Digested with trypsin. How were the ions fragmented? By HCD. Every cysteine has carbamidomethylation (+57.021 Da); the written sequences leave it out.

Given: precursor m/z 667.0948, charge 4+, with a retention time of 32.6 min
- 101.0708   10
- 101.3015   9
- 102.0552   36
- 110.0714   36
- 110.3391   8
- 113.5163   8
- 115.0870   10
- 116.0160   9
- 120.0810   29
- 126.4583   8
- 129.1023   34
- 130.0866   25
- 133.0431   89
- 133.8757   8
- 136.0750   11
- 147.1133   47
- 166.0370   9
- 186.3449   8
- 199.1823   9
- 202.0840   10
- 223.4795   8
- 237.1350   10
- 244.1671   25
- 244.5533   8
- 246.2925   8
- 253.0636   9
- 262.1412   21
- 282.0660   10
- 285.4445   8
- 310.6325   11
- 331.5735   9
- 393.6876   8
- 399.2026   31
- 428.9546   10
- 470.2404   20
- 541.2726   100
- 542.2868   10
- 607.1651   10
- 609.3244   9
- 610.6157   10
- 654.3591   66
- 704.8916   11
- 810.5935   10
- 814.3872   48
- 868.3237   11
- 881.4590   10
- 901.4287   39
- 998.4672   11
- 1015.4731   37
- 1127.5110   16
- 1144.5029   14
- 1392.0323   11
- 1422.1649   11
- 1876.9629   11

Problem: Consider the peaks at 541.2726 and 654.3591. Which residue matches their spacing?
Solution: Observed 113.0865, residue mass 113.0841, matched to leucine or isoleucine (L/I).

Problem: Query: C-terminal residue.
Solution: K (lysine).

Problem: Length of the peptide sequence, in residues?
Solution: 22 residues long.

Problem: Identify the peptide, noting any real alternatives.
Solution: LRVFVYRNSLCIENSCIAAHDK (99%)

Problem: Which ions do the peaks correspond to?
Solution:
- 102.06: imm. E
- 110.07: imm. H
- 120.08: imm. F
- 129.10: y1-H2O
- 130.09: y1-NH3
- 133.04: imm. C(cam)
- 136.08: imm. Y
- 147.11: y1
- 202.08: internal-NS
- 262.14: y2
- 399.20: y3
- 470.24: y4
- 541.27: y5
- 654.36: y6
- 704.89: b11^2
- 814.39: y7
- 901.43: y8
- 1015.47: y9
- 1144.50: y10

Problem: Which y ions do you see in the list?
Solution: y1, y2, y3, y4, y5, y6, y7, y8, y9 and y10.

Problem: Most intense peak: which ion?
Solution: The ion observed at m/z 541.2726 is y5. It represents the last 5 residues (AAHDK), charge 1+.

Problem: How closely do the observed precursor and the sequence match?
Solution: Taking 667.0889 as the calculated m/z, the error equals +8.9 ppm.

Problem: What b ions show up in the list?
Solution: b11.